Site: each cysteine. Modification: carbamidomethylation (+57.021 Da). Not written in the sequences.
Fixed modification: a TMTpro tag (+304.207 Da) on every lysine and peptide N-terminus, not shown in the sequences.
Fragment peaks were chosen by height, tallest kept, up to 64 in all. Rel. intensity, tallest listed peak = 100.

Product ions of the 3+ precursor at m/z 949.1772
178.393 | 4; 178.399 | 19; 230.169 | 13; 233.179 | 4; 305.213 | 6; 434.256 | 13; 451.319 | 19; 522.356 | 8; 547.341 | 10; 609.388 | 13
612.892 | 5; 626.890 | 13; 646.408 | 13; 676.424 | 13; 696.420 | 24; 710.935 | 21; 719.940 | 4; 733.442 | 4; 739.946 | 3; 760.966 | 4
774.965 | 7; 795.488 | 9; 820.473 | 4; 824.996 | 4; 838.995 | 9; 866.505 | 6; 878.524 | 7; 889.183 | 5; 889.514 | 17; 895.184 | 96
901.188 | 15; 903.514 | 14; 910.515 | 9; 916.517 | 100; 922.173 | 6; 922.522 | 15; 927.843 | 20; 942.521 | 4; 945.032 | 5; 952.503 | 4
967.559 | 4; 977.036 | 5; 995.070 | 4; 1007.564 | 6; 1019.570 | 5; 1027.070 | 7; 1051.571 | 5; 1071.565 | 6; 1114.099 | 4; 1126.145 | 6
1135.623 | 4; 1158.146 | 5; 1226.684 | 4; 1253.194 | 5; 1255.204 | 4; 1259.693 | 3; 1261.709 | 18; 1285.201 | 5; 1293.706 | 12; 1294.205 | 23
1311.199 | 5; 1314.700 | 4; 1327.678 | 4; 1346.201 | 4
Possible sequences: {"ELVSSKVS(+79.97)GAQEM(+15.99)VSSAK": "99%"}
Molecular formula: C100[13C]21H209N24[15N]6O42PS
Mass error: -1.0 ppm
Intensity explained: 51%
Cleavages seen: 15 of 17
Protein: Perilipin-3 (PLIN3, O60664)
Protein positions: 123-140
Organism: Homo sapiens
Neutral mass: 2844.510 Da
Stretches of unproven order: G9-Q11
Peak assignments:
ion	m/z
tag ion	305.213
b1	434.256
y1	451.319
y2	522.356
b2	547.341
y3	609.388
b6(2+)	626.890
b3	646.408
b7(2+)	676.424
y4	696.420
b8-98(2+)	710.935
b4	733.442
b10-98(2+)	774.965
y5	795.488
b5	820.473
b11-98(2+)	838.995
y6-64	878.524
b12-98(2+)	903.514
parent-98(3+)	916.517
parent-64(3+)	927.843
y6	942.521
b12(2+)	952.503
b13-98(2+)	977.036
y7-64	1007.564
y15-98(2+)	1051.571
y7	1071.565
y8-64	1135.623
y10	1327.678

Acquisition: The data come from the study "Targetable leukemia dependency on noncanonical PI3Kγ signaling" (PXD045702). Taxon: Homo sapiens. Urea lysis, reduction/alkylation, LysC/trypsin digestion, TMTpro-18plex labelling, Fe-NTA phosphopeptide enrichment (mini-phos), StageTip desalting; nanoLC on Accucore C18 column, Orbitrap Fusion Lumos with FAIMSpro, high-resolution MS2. Sample details: extract: phosphopeptide enrichment (Fe-NTA). Digestion was done with trypsin. Instrument: Orbitrap Fusion Lumos, HCD.